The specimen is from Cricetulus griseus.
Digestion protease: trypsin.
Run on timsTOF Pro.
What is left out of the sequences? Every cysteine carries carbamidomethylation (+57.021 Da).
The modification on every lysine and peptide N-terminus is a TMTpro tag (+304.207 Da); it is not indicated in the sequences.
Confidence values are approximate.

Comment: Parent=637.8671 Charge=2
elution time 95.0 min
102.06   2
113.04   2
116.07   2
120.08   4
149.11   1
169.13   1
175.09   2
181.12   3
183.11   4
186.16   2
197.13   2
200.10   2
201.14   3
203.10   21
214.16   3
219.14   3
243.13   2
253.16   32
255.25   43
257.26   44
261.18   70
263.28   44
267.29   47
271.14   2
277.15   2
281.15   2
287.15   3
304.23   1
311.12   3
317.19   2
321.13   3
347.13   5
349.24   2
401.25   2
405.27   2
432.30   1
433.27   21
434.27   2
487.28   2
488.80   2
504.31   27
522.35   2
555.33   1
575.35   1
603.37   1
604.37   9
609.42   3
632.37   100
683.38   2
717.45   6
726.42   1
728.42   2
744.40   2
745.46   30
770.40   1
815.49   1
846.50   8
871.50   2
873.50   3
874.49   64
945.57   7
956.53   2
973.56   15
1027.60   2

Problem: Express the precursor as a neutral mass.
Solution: The neutral mass is 1273.720 Da, from (m/z − 1.00728) × 2.

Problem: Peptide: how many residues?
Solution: 9 residues long.

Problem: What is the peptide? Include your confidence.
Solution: QAQIEVVPS
Reliability: high

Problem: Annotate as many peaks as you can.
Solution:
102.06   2 [immonium E]
113.04   2 [?]
116.07   2 [?]
120.08   4 [?]
149.11   1 [?]
169.13   1 [?]
175.09   2 [?]
181.12   3 [?]
183.11   4 [?]
186.16   2 [?]
197.13   2 [?]
200.10   2 [int AQ]
201.14   3 [?]
203.10   21 [y2]
214.16   3 [?]
219.14   3 [?]
243.13   2 [int IE]
253.16   32 [?]
255.25   43 [?]
257.26   44 [?]
261.18   70 [?]
263.28   44 [?]
267.29   47 [?]
271.14   2 [?]
277.15   2 [?]
281.15   2 [?]
287.15   3 [?]
304.23   1 [?]
311.12   3 [?]
317.19   2 [?]
321.13   3 [?]
347.13   5 [?]
349.24   2 [?]
401.25   2 [?]
405.27   2 [a1]
432.30   1 [?]
433.27   21 [b1]
434.27   2 [?]
487.28   2 [b2-NH3]
488.80   2 [?]
504.31   27 [b2]
522.35   2 [?]
555.33   1 [?]
575.35   1 [?]
603.37   1 [?]
604.37   9 [a3]
609.42   3 [?]
632.37   100 [b3]
683.38   2 [?]
717.45   6 [?]
726.42   1 [?]
728.42   2 [b4-NH3]
744.40   2 [?]
745.46   30 [b4]
770.40   1 [?]
815.49   1 [?]
846.50   8 [a5]
871.50   2 [?]
873.50   3 [?]
874.49   64 [b5]
945.57   7 [a6]
956.53   2 [b6-NH3]
973.56   15 [b6]
1027.60   2 [?]